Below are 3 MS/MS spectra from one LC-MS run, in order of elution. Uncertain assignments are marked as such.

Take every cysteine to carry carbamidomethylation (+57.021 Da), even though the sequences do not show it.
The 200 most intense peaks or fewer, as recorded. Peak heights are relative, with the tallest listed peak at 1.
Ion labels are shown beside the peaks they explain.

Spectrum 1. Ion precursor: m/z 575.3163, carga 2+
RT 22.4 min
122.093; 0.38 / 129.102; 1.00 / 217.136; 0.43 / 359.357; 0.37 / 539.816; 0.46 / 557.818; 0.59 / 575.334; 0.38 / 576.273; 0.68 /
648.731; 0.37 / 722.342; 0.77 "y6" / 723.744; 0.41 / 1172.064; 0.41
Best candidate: KSVLPTDAYR 60%; else something else 40%

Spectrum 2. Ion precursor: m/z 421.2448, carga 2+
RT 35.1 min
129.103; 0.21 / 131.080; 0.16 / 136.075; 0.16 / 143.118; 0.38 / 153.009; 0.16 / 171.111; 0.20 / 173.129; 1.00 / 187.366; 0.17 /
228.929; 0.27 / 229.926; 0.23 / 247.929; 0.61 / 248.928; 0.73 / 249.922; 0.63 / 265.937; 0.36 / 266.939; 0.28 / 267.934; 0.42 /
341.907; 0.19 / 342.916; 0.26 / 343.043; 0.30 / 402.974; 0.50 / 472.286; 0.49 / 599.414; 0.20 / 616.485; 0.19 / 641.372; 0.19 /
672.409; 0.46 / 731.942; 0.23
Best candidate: no reliable match

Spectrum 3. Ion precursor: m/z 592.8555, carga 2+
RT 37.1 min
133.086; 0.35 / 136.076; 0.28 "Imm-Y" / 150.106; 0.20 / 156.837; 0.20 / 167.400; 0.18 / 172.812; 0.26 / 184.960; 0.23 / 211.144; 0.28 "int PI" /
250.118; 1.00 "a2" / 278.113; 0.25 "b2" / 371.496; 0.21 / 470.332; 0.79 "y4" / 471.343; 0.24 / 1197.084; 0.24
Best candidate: NYVQPIPLLK 60%; else something else 40%

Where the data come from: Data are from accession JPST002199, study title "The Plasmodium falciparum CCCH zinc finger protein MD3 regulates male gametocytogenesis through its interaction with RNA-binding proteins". The study asks how the CCCH zinc finger protein MD3 controls male gametocyte development in Plasmodium falciparum. Proximity labelling (BioID) of MD3 in gametocytes, followed by mass spectrometry of the biotinylated proteins, was used to map its interaction network. BioID proximity labelling in gametocytes, streptavidin enrichment of biotinylated proteins, then LC-MS/MS proteomics. Sample details: organism: Plasmodium falciparum. Proteins were cut into peptides with trypsin. The fragments were produced by HCD.